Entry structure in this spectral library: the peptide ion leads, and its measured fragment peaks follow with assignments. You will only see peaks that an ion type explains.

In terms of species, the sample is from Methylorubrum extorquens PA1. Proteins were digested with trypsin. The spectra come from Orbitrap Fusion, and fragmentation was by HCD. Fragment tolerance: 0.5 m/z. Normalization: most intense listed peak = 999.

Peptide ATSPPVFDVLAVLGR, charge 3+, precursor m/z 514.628
145.1 138 a2
155.1 109 b2-H2O
157.1 164 y1-H2O
173.1 172 b2
175.0 151 y1
215.1 142 y2-NH3
232.1 374 y2
328.3 86 y3-NH3
345.2 563 y3
444.3 999 y4
445.4 129 y4 13C
553.3 144 b6
593.6 89 y11(2+)
628.4 918 y6
629.3 203 y6 13C
642.1 332 y12(2+)
727.6 246 y7
815.5 214 b8
842.6 119 y8
896.5 122 b9-H2O
914.5 160 b9
989.7 132 y9
1185.8 141 y11
Assignment confidence: 99%

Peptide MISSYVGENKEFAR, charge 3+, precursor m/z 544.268
136.2 259 imm(Y)
175.2 70 y1
217.1 892 a2
245.2 105 b2
475.8 160 y8(2+)
525.4 163 y9(2+)
606.9 152 y10(2+)
650.5 192 y5
694.0 999 y12(2+)
750.7 131 y13(2+)
764.6 88 y6
950.6 359 y8
1049.6 149 y9
Assignment confidence: 99%

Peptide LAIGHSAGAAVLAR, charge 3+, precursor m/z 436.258
157.1 763 y1-H2O or a2
175.2 829 y1
354.1 642 b8(2+)
359.2 999 y3
458.3 422 y4
529.4 719 y5
530.4 312 y5 13C
562.2 405 y12(2+)
597.5 590 y13(2+)
657.6 575 y7
728.5 945 y8
729.5 290 y8 13C
815.5 579 y9
Assignment confidence: 99%

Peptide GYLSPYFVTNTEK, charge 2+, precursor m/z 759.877
136.2 243 imm(Y)
193.1 888 a2
221.0 842 b2
316.1 170 b3-H2O
334.2 527 b3
403.2 291 b4-H2O
421.1 289 b4
491.2 218 y4
550.1 812 y9(2+)
592.4 574 y5
691.3 292 y6
731.6 161 y12(2+)
838.5 638 y7
839.6 178 y7 13C
1001.5 406 y8
1002.5 150 y8 13C
1098.6 999 y9
1099.7 488 y9 13C
1185.7 296 y10
1186.6 203 y10 13C
Assignment confidence: 99%